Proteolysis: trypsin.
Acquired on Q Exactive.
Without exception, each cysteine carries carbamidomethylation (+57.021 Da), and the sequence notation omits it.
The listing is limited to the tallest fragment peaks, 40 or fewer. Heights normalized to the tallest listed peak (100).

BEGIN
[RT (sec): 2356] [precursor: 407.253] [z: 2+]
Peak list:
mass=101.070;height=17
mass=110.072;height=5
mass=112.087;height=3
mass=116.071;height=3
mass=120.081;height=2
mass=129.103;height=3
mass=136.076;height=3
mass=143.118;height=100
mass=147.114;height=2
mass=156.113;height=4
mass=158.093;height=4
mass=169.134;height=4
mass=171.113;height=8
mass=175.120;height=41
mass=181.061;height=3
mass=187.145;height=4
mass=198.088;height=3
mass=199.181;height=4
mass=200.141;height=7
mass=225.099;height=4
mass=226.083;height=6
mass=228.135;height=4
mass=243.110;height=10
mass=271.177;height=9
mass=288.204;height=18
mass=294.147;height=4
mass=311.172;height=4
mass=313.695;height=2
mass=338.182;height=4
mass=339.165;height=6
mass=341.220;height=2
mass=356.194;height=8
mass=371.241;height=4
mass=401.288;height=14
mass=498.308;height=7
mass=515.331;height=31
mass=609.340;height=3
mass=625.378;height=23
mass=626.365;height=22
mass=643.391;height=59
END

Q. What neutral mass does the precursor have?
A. 812.491 Da, where the mass equals 2 times (m/z − 1.00728).

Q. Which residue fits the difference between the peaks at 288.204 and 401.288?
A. The residue mass of leucine or isoleucine (L/I) is 113.084, which matches the gap of 113.084.

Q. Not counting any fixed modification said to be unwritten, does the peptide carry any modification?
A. No modifications to list.

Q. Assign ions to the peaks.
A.
| m/z | ion |
|---|---|
| 175.120 | y1 |
| 288.204 | y2 |
| 401.288 | y3 |
| 515.331 | y4 |
| 643.391 | y5 |
| 171.113 | b2 |
| 158.093 | y1-NH3 |
| 498.308 | y4-NH3 |
| 626.365 | y5-NH3 |
| 143.118 | a2 |
| 271.177 | a3 |
| 200.141 | int(NL-CO) |
| 228.135 | int(NL) |
| 243.110 | int(QN) |
| 341.220 | int(NLI) |
| 356.194 | int(IQN) |
| 101.070 | Q immonium |
| 112.087 | R-NH3 immonium |

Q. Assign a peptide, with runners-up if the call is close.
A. GIQNLIR, probability 0.95

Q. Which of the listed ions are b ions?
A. b2.

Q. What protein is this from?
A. Small ribosomal subunit protein uS4 (rpsD, A0A0B7GZT0, Treponema phagedenis), residues 149 to 155; the same sequence is also encoded elsewhere (other genes: 1).

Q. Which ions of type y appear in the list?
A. y1, y2, y3, y4 and y5.